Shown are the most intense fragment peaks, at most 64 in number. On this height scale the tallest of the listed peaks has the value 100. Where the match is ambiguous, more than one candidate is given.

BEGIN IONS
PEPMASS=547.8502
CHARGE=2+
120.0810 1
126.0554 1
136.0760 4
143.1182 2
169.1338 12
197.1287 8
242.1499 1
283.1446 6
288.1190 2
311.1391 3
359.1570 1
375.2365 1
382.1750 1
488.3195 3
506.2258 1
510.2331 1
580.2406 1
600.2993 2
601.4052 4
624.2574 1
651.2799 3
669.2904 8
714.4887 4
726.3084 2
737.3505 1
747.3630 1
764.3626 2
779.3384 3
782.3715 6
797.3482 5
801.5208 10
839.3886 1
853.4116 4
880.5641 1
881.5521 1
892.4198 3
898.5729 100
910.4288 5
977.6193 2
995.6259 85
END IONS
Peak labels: y(8) at 898.5729; y(9) at 995.6259; a(2) at 169.1338; y(7) at 801.5208; b(2) at 197.1287; y(5) at 601.4052; y(6) at 714.4887; y(4) at 488.3195; y(9)-H2O at 977.6193; y(8)-H2O at 880.5641; y(3) at 375.2365; y(8)-NH3 at 881.5521
Top hit: VPPSLLLLSR (confidence 99%)
Modifications: none | Molecular formula: C51H91N13O13 | Monoisotopic mass: 1093.6859 Da | Precursor mass error: -0.1 ppm | Intensity explained: 76% | Bonds covered: 7 of 9 | Measured neutral mass: 1093.686 Da | Stretches of unproven order: L8-R10

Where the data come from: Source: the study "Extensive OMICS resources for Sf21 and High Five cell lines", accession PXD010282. Organisms in this study: Spodoptera frugiperda and Trichoplusia ni. Recorded for this sample: strain: High Five; material: cells; extract: tryptic peptides, high pH reversed-phase prefractionated; method: MaxQuant Andromeda peak list, HCD FTMS. The peptides result from digestion with trypsin. Where isotope peaks gave a fragment's charge, it was converted to its singly charged m/z.